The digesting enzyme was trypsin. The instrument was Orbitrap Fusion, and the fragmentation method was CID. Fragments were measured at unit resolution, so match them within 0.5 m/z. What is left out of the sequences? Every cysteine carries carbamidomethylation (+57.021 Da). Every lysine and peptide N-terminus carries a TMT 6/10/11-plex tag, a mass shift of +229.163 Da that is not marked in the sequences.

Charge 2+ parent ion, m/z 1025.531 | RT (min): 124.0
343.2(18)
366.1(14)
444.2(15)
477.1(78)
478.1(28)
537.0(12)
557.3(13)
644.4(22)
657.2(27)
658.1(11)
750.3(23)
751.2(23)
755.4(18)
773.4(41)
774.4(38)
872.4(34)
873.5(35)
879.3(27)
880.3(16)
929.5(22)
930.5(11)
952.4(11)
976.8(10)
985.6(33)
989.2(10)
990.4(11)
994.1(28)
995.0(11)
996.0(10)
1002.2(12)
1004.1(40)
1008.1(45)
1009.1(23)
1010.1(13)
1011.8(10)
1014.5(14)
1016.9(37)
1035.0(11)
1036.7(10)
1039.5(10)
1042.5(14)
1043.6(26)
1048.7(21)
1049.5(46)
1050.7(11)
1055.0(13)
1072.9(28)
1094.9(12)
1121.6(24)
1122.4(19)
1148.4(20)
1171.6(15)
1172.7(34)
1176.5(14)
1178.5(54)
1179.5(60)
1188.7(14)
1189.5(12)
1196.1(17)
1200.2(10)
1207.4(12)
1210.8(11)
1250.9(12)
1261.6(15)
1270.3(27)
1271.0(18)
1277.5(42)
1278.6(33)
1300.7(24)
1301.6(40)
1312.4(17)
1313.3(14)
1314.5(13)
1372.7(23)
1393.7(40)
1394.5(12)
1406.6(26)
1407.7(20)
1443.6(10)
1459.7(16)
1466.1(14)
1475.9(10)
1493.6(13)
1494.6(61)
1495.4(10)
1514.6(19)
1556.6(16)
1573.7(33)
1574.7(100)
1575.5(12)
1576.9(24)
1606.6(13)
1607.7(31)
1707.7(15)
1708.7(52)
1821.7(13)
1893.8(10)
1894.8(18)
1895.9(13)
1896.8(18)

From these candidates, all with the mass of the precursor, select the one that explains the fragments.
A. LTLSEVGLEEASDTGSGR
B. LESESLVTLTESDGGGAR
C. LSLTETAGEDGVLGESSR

Pick A, LTLSEVGLEEASDTGSGR. How many b and y ions match? 22 for A, 2 for B and 10 for C.

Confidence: confident
Ions assigned: 477.1 y5 | 1178.5 y12 | 1277.5 y13 | 773.4 b5 | 1016.9 precursor-H2O^2 | 872.4 b6 | 1573.7 b13 | 1278.6 y13 M+1 | 478.1 y5 M+1 | 879.3 y9 | 1406.6 y14 | 1300.7 b10 | 1121.6 y11 | 750.3 y8 | 929.5 b7 | 644.4 b4 | 1407.7 y14 M+1 | 1122.4 y11 M+1 | 343.2 b1 | 755.4 b5-H2O | 880.3 y9 M+1 | 444.2 b2 | 1171.6 b9 | 1707.7 y17 | 1042.5 b8 | 557.3 b3 | 1606.6 y16 | 1493.6 y15 | 930.5 b7 M+1